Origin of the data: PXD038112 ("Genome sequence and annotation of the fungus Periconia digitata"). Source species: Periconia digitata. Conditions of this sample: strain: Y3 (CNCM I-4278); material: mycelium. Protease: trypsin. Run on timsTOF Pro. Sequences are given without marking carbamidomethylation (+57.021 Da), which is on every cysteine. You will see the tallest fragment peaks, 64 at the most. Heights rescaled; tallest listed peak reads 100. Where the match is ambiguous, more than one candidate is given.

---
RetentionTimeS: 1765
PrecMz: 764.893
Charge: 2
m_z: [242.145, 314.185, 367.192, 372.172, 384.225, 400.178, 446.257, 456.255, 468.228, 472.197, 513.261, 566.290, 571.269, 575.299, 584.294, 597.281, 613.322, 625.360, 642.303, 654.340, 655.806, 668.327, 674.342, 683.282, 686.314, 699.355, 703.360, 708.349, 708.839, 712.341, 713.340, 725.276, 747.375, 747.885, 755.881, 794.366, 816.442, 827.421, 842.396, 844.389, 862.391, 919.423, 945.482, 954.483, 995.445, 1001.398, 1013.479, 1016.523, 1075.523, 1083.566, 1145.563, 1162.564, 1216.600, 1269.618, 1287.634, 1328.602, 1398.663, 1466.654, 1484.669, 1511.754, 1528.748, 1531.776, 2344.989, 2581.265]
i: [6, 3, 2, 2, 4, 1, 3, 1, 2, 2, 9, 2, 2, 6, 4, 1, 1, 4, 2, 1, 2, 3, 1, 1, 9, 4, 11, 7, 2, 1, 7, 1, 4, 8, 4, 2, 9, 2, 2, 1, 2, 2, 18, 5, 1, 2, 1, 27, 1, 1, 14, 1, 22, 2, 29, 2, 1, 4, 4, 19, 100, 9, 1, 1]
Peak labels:
mz,ion
446.257,y4
575.299,y5
703.360,y6
816.442,y7
945.482,y8
1016.523,y9
1145.563,y10
1216.600,y11
1287.634,y12
708.349,y13^2
242.145,b2
384.225,b4
513.261,b5
584.294,b6
713.340,b7
954.483,b9
1269.618,y12-H2O
1398.663,y13-NH3
367.192,b4-NH3
566.290,b6-H2O
755.881,precursor-H2O^2
372.172,int. ELE
400.178,int. QAAE
Call: LQAAEAELQELEGK
Certainty: 0.99
Modifications: none
Intensity explained: 47%
Cleavages seen: 10 of 13
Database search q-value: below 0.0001
Organism: Periconia digitata